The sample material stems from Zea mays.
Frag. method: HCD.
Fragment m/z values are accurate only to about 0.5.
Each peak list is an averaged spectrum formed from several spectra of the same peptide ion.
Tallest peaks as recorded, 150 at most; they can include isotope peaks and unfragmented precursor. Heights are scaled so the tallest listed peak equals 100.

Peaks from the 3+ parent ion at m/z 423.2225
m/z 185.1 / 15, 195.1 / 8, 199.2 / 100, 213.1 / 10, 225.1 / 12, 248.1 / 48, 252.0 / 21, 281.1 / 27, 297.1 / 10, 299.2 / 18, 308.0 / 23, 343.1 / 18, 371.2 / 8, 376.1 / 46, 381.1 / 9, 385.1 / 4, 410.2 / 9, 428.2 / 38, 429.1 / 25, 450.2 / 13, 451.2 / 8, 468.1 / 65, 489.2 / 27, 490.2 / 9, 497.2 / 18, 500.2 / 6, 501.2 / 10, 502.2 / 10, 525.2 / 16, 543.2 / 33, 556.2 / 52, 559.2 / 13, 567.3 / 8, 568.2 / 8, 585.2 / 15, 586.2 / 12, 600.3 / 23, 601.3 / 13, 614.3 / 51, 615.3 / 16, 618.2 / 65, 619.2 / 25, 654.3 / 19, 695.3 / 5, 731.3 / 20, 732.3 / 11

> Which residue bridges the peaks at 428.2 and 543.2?
The gap comes to 115.0. The residue that fits is aspartate (D), residue mass 115.0.

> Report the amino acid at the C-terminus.
Residue: lysine (K).

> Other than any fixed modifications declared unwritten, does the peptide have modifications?
No, there is none to report.

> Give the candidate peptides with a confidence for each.
#1 GKLEDAVSYGTK | very strong

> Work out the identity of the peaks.
248.1 is y2, 468.1 is y4, 654.3 is y6, 299.2 is b3, 428.2 is b4, 543.2 is b5, 614.3 is b6, 450.2 is y4-H2O, 281.1 is b3-H2O, 410.2 is b4-H2O, 525.2 is b5-H2O, 695.3 is b7-H2O, 615.3 is b6 M+1

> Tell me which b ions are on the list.
b3, b4, b5 and b6.